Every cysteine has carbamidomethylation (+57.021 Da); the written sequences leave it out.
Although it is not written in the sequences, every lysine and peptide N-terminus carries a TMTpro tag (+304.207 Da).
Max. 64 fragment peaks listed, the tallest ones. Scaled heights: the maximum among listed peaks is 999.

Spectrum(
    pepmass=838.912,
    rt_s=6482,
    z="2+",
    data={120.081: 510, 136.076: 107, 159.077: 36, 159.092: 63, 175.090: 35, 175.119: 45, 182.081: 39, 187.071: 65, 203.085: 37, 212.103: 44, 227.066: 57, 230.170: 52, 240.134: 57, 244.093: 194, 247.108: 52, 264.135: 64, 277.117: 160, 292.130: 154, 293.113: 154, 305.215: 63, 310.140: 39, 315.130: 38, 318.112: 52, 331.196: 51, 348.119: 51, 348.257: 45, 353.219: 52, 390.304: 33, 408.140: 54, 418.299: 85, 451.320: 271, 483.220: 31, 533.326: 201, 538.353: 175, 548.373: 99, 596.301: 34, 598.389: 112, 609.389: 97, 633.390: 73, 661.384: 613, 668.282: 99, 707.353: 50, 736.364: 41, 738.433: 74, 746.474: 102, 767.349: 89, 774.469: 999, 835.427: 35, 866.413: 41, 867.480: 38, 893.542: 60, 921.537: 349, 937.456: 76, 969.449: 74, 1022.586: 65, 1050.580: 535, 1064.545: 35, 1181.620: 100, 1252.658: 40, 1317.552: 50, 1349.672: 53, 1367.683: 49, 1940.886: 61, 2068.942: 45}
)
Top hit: LDQLFEMADQY 0.99
Modifications: only the fixed ones | Elemental formula: C69[13C]7H114N14[15N]2O24S | Theoretical neutral mass: 1675.8088 Da | Share of listed intensity explained: 69% | Cleavages seen: 10 of 10 | Source protein: 2',3'-cyclic-nucleotide 3'-phosphodiesterase (Cnp, P13233) | Location: 130-140 | Peptide ends: one end was not made by the enzyme
Interpreted peaks:
* 120.08 = Imm-F
* 136.08 = Imm-Y
* 159.08 = int AD-28
* 175.09 = int MA-28
* 182.08 = y1
* 187.07 = int AD
* 203.09 = int MA
* 244.09 = int DQ
* 277.12 = int FE
* 292.13 = y2-18
* 293.11 = y2-17
* 305.22 = cleaved tag
* 310.14 = y2
* 315.13 = int ADQ
* 318.11 = int MAD
* 390.30 = a1
* 408.14 = y3-17
* 418.30 = b1
* 533.33 = b2
* 633.39 = a3
* 661.38 = b3
* 746.47 = a4
* 774.47 = b4
* 893.54 = a5
* 921.54 = b5
* 1022.59 = a6
* 1050.58 = b6
* 1181.62 = b7
* 1252.66 = b8
* 1349.67 = b9-18
* 1367.68 = b9

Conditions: The analysed material came from Rattus norvegicus. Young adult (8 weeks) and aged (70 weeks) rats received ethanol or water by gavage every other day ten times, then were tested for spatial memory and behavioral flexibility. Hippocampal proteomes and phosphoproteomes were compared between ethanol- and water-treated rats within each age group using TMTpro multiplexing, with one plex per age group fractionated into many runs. Sample details: material: hippocampus; time: young adult (8 weeks old at start); tmt mix: ethanol gavage and water gavage rats; fraction: 1. The proteins were cleaved with trypsin. Acquisition instrument: Q Exactive HF.